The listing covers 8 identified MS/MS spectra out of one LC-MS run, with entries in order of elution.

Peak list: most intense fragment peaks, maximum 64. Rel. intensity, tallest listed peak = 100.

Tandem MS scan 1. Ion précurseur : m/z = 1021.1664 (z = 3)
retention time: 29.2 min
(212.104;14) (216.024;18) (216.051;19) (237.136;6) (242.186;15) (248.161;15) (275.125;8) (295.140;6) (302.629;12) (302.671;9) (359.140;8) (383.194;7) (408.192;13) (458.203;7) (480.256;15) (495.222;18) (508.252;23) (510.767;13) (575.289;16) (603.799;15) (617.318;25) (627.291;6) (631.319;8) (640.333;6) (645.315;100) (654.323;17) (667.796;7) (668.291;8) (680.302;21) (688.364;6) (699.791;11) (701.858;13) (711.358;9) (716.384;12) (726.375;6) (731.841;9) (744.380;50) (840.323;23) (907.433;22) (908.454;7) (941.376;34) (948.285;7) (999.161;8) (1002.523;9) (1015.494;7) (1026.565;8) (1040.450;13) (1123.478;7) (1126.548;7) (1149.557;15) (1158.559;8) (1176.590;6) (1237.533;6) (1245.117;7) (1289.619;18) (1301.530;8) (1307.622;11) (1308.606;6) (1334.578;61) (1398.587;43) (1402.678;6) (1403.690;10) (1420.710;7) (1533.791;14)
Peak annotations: 248.16 y2 +TK | 408.19 y3 +C(+57.02) | 495.22 y4 +S | 680.30 y6 +GQ | 840.32 y7 +C(+57.02) | 941.38 y8 +T | 1040.45 y9 +V | 1301.53 y11 +NM(+15.99) | 1398.59 y12 +P | 699.79 y12^2 | 1158.56 y20^2 | 1402.68 y24^2 | 508.25 b5 | 645.32 b6 +H | 744.38 b7 +V | 907.43 b8 +Y | 510.77 b9^2 +L | 1149.56 b10 +E | 575.29 b10^2 | 603.80 b11^2 +G | 1307.62 b12 +T | 654.32 b12^2 | 1420.71 b13 +L | 1533.79 b14 +L | 1237.53 y11-CH4SO | 1334.58 y12-CH4SO | 667.80 y12-CH4SO^2 | 627.29 b6-H2O | 726.38 b7-H2O | 1002.52 b9-H2O | 1289.62 b12-H2O | 701.86 b13-H2O^2 | 480.26 a5 | 617.32 a6 | 716.38 a7 | 999.16 parent-CH4SO^3 | 212.10 internal-PN | 237.14 internal-HV | 242.19 internal-LK | 275.13 internal-HH | 359.14 internal-PNM(+15.99) | 458.20 internal-PNM(+15.99)V
Top candidate: ALADHHVYLEGTLLKPNM(+15.99)VTC(+57.02)GQSC(+57.02)TK selected as M+2 0.99
Modified residues: oxidation on M18, carbamidomethylation on C21 and carbamidomethylation on C25; Monoisotopic mass: 3058.4674 Da; Neutral mass: 3060.477 Da (M+2 peak)

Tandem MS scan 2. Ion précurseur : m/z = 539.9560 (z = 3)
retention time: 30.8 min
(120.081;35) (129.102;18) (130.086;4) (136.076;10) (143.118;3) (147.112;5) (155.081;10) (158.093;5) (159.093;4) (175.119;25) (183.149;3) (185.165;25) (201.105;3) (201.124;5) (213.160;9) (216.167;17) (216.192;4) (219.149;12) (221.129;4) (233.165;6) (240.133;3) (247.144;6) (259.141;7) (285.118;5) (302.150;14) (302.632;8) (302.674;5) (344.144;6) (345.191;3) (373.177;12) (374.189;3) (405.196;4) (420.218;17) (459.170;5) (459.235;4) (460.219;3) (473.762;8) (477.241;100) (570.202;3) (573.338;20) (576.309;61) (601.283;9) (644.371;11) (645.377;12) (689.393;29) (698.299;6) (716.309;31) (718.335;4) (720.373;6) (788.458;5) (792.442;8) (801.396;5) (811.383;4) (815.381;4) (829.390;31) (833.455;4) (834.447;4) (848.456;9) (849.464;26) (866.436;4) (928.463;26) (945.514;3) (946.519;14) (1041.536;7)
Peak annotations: 175.12 y1 +R | 420.22 y4 +GST | 477.24 y5 +G | 576.31 y6 +V | 689.39 y7 +L | 788.46 y8 +V | 601.28 b5 | 716.31 b6 +D | 829.39 b7 +I | 928.46 b8 +V | 1041.54 b9 +L | 158.09 y1-NH3 | 259.14 y2-NH3 | 345.19 y3-H2O | 459.24 y5-H2O | 460.22 y5-NH3 | 240.13 b2-H2O | 698.30 b6-H2O | 811.38 b7-H2O | 801.40 a7 | 185.17 internal-IV-CO | 213.16 internal-IV | 344.14 internal-DID | 459.17 internal-DIDD
Top candidate: KEDIDDIVLVGGSTR selected as M+1 0.99
Modified residues: none; Monoisotopic mass: 1615.8417 Da; Neutral mass: 1616.846 Da (M+1 peak)

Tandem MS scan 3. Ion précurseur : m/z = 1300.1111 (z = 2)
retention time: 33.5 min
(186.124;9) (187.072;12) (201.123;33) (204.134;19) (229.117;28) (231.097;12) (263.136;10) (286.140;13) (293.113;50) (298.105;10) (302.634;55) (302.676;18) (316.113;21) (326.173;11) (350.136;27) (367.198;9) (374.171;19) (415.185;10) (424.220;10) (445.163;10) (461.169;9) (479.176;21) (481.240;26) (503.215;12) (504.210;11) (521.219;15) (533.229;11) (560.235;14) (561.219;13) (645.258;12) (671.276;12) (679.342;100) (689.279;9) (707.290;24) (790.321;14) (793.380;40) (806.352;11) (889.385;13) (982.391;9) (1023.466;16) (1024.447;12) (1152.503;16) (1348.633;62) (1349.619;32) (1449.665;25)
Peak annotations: 204.13 y2 +GK | 367.20 y3 +Y | 424.22 y4 +G | 481.24 y5 +G | 679.34 y7 +PT | 793.38 y8 +N | 1023.47 y10 +TE | 1152.50 y11 +E | 1348.63 y13 +PV | 1449.67 y14 +T | 229.12 b2 +EV | 521.22 b4 +YE | 707.29 b6 +GE | 806.35 b7 +V | 186.12 y2-H2O | 374.17 b3-H2O | 503.22 b4-H2O | 560.24 b5-H2O | 689.28 b6-H2O | 889.39 b8-H2O | 201.12 a2 | 187.07 internal-EG | 231.10 internal-TE | 263.14 internal-VY | 286.14 internal-GEV | 293.11 internal-YE | 298.11 internal-EGE-H2O | 316.11 internal-EGE | 350.14 internal-YEG | 479.18 internal-YEGE
Top candidate: EVYEGEVTELTPVETENPTGGYGK selected as M+1 0.99
Modified residues: none; Monoisotopic mass: 2597.2021 Da; Protein: RuvB-like helicase (EmuJ_000851100, A0A068YF01); Position in protein: 129-152; Neutral mass: 2598.208 Da (M+1 peak)

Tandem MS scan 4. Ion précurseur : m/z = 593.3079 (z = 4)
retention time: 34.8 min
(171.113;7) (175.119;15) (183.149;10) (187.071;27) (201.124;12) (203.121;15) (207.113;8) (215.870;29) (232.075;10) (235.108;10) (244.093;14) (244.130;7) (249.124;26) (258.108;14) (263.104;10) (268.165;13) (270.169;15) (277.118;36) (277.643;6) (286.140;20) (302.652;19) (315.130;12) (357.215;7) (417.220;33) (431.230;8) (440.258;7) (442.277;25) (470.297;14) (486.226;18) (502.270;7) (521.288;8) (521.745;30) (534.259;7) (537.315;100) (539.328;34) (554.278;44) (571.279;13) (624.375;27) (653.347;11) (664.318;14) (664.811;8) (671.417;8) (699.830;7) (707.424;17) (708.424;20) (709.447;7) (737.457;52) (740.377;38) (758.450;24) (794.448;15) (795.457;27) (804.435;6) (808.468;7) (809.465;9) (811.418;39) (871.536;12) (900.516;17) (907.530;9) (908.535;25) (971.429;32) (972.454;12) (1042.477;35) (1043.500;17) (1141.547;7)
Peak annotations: 175.12 y1 +R | 417.22 y4 +GAN | 554.28 y5 +H | 277.64 y5^2 | 653.35 y6 +V | 740.38 y7 +S | 811.42 y8 +A | 486.23 y9^2 +C(+57.02) | 1042.48 y10 +A | 521.75 y10^2 | 1141.55 y11 +V | 571.28 y11^2 | 664.32 y13^2 +GE | 699.83 y14^2 +A | 244.13 b2 +DK | 357.22 b3 +I | 470.30 b4 +I | 624.38 b6 +PG | 737.46 b7 +L | 900.52 b8 +Y | 258.11 internal-AGE | 268.17 internal-IPG | 286.14 internal-GEV | 431.23 internal-PGLY
Top candidate: DKIIPGLYAAGEVAC(+57.02)ASVHGANR selected as M+1 0.99
Modified residues: carbamidomethylation on C15; Monoisotopic mass: 2368.1958 Da; Neutral mass: 2369.202 Da (M+1 peak)

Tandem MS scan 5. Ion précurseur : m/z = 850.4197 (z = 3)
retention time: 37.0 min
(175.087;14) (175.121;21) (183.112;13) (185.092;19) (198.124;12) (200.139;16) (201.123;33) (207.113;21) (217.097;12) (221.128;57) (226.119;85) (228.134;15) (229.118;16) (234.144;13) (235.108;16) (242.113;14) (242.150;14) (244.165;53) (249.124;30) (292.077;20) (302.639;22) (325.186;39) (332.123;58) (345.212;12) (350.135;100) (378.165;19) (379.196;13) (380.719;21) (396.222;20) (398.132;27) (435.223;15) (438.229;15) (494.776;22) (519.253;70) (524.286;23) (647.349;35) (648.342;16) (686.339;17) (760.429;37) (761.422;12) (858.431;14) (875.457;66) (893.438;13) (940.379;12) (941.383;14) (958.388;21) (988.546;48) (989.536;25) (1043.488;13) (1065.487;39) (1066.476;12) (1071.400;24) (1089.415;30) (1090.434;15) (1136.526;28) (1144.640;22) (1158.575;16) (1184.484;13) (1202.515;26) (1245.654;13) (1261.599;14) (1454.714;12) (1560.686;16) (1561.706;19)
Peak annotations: 234.14 y2 +SK | 519.25 y5 +GNN | 647.35 y6 +K | 760.43 y7 +L | 380.72 y7^2 | 875.46 y8 +D | 438.23 y8^2 | 988.55 y9 +I | 494.78 y9^2 | 1144.64 y11 +GV | 958.39 b8 | 1089.42 b9 +M | 1202.52 b10 +I | 1560.69 b14 | 858.43 y8-NH3 | 398.13 b4-H2O | 940.38 b8-H2O | 1071.40 b9-H2O | 1184.48 b10-H2O | 941.38 b8-H2O iso1
Top candidate: EGNDLYHEMITTGVIDLKGNNSK selected as M+1 0.90
Modified residues: none; Monoisotopic mass: 2547.2275 Da; Protein: ATP synthase subunit beta (EmuJ_000752000, A0A068YCF1); Position in protein: 234-256; Neutral mass: 2548.237 Da (M+1 peak)

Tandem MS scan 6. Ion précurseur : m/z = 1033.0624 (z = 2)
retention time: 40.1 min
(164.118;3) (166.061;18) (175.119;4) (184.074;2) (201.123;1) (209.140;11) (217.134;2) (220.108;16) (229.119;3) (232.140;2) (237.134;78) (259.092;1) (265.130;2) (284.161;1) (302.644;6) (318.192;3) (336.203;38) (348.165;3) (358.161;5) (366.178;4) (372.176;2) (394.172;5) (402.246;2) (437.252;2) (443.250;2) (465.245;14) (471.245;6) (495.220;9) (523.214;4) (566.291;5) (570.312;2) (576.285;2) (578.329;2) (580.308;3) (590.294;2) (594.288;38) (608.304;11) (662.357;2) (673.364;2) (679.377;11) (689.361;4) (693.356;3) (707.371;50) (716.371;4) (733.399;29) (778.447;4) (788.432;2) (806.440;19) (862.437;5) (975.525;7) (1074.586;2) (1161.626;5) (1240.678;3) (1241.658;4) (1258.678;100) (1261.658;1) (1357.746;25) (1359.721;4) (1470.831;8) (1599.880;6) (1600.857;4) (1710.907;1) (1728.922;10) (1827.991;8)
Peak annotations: 175.12 y1 +R | 232.14 y2 +G | 402.25 y4 +GI | 733.40 y7 +PSF | 862.44 y8 +E | 975.53 y9 +I | 1074.59 y10 +V | 1161.63 y11 +S | 1258.68 y12 +P | 1357.75 y13 +V | 679.38 y13^2 | 1470.83 y14 +I | 1599.88 y15 +E | 1728.92 y16 +E | 1827.99 y17 +V | 237.13 b2 +VH | 336.20 b3 +V | 465.25 b4 +E | 594.29 b5 +E | 707.37 b6 +I | 806.44 b7 +V | 716.37 y7-NH3 | 1240.68 y12-H2O | 1241.66 y12-NH3 | 1710.91 y16-H2O | 318.19 b3-H2O | 689.36 b6-H2O | 788.43 b7-H2O | 209.14 a2 | 437.25 a4 | 566.29 a5 | 778.45 a7 | 201.12 internal-VE-CO | 229.12 internal-VE | 259.09 internal-EE | 284.16 internal-VPS | 348.17 internal-HVE-H2O | 358.16 internal-VEE | 366.18 internal-HVE | 372.18 internal-EEI | 471.25 internal-VEEI | 495.22 internal-HVEE
Top candidate: VHVEEIVPSVIEPSFGIGR selected as M+1 0.99
Modified residues: none; Monoisotopic mass: 2063.1051 Da; Protein: Glycine--tRNA ligase (EmuJ_000976400, A0A068YIR2); Position in protein: 562-580; Neutral mass: 2064.110 Da (M+1 peak)

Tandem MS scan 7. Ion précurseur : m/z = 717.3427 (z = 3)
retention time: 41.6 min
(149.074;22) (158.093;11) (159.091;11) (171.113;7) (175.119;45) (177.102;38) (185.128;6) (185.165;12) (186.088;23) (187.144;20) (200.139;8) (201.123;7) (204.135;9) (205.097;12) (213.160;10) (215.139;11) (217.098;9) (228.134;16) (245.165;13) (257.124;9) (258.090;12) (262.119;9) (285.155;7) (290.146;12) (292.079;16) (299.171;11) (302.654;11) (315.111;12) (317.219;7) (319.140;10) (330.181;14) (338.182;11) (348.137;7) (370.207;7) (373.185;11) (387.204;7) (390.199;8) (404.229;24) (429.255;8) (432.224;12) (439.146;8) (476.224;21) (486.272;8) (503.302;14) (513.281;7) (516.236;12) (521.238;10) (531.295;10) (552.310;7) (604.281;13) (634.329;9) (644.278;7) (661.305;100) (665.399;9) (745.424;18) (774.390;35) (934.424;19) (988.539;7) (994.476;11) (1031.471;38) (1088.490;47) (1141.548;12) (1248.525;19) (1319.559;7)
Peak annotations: 175.12 y1 +R | 290.15 y2 +D | 476.22 y3 +W | 604.28 y4 +Q | 661.31 y5 +G | 774.39 y6 +I | 934.42 y7 +C(+57.02) | 1031.47 y8 +P | 516.24 y8^2 | 1088.49 y9 +G | 1248.53 y10 +C(+57.02) | 1319.56 y11 +A | 205.10 b2 +GF | 262.12 b3 +G | 319.14 b4 +G | 432.22 b5 +L | 531.30 b6 +V | 158.09 y1-NH3 | 644.28 y5-NH3 | 513.28 b6-H2O | 177.10 a2 | 404.23 a5 | 171.11 internal-GL | 185.13 internal-LA | 185.17 internal-LV-CO | 186.09 internal-AN | 213.16 internal-LV | 228.13 internal-GGL | 257.12 internal-ANA | 258.09 internal-PC(+57.02) | 299.17 internal-LAN | 315.11 internal-C(+57.02)GP | 370.21 internal-LANA | 159.09 imm. W
Top candidate: GFGGLVLANAC(+57.02)GPC(+57.02)IGQWDR selected as M+2 0.95
Modified residues: carbamidomethylation on C11 and carbamidomethylation on C14; Monoisotopic mass: 2147.0041 Da; Protein: Aconitate hydratase, mitochondrial (EmuJ_000158800, A0A087VZY6); Position in protein: 436-455; Neutral mass: 2149.006 Da (M+2 peak)

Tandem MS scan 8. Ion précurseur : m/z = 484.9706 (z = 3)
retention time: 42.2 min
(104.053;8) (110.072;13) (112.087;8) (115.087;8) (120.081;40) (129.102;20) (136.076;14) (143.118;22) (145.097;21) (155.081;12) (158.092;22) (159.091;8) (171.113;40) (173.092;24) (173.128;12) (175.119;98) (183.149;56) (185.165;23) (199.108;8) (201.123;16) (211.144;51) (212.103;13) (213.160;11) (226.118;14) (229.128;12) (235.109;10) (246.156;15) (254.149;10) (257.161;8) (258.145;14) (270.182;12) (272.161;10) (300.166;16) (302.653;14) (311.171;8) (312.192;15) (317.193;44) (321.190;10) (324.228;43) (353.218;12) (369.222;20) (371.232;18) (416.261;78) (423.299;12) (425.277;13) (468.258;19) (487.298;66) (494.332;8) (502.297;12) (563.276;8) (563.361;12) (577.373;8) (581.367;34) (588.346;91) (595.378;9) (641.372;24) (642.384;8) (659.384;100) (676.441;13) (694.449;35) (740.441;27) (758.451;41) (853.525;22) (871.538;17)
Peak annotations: 175.12 y1 +R | 246.16 y2 +A | 317.19 y3 +A | 416.26 y4 +V | 487.30 y5 +A | 588.35 y6 +T | 659.38 y7 +A | 758.45 y8 +V | 871.54 y9 +L | 171.11 b2 +LG | 270.18 b3 +V | 371.23 b4 +T | 581.37 b6 +PI | 694.45 b7 +L | 158.09 y1-NH3 | 229.13 y2-NH3 | 300.17 y3-NH3 | 641.37 y7-H2O | 321.19 y7-H2O^2 | 740.44 y8-H2O | 853.53 y9-H2O | 353.22 b4-H2O | 563.36 b6-H2O | 676.44 b7-H2O | 143.12 a2 | 145.10 internal-AT-CO | 155.08 internal-AT-H2O | 173.09 internal-AT | 173.13 internal-VT-CO | 183.15 internal-PI-CO | 185.17 internal-LV-CO | 199.11 internal-TP | 201.12 internal-VT | 211.14 internal-PI | 213.16 internal-LV | 254.15 internal-VAT-H2O | 258.15 internal-GVT | 272.16 internal-VAT | 312.19 internal-TPI | 324.23 internal-PIL | 423.30 internal-PILV | 425.28 internal-TPIL | 494.33 internal-PILVA | 595.38 internal-PILVAT | 112.09 imm. R-NH3
Top candidate: LGVTPILVATAVAAR selected as M+1 0.99
Modified residues: none; Monoisotopic mass: 1450.8871 Da; Protein: RNA helicase (EmuJ_000098400, A0A087VY52); Position in protein: 484-498; Neutral mass: 1451.890 Da (M+1 peak)

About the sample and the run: Taxonomy: Echinococcus multilocularis. Recorded for this sample: material: metacestode vesicle tissue; method: nanoLC C18, Q Exactive, data-dependent label-free. Proteins were digested with trypsin. How were the ions fragmented? By HCD.